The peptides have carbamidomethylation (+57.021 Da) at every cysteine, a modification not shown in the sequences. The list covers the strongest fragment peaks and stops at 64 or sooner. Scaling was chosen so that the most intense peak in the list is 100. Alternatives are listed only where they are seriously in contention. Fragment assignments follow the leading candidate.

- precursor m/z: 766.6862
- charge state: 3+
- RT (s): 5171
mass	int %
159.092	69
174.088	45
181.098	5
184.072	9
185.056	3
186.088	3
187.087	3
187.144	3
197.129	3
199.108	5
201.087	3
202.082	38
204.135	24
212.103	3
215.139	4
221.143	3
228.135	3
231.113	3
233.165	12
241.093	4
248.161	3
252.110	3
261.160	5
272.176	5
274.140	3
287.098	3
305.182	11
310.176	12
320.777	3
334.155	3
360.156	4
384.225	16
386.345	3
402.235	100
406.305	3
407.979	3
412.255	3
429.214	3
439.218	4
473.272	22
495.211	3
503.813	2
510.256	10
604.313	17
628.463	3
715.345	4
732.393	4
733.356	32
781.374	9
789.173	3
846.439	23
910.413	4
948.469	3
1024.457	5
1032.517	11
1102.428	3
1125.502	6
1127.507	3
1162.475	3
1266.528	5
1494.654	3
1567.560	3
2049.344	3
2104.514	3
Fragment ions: 159.092: Imm-W, 174.088: a2, 181.098: internal PT-H2O, 184.072: b2-H2O, 185.056: b2-NH3, 186.088: internal GGA, 199.108: internal PT, 202.082: b2, 204.135: y2, 228.135: y5-H2O++, 241.093: b3-H2O, 252.110: internal NH, 305.182: y3, 334.155: internal FW, 384.225: y4-H2O, 402.235: y4, 429.214: internal WLE, 473.272: y5, 604.313: y6, 715.345: y7-H2O, 733.356: y7, 846.439: y8, 1032.517: y9, 1102.428: b11-NH3, 1266.528: b12
Candidates:
  NSGGGAYNHNFFWLEMAPTGK (good)
PTMs: none
Formula: C104H144N28O30S
Calculated mass: 2297.0324 Da
Precursor error: +1.9 ppm
Share of listed intensity explained: 75%
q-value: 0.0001
Order not fixed by the main ion series: N1-S2, G3-F12, G20-K21

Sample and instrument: enzyme=trypsin. Spectrometer: Q Exactive.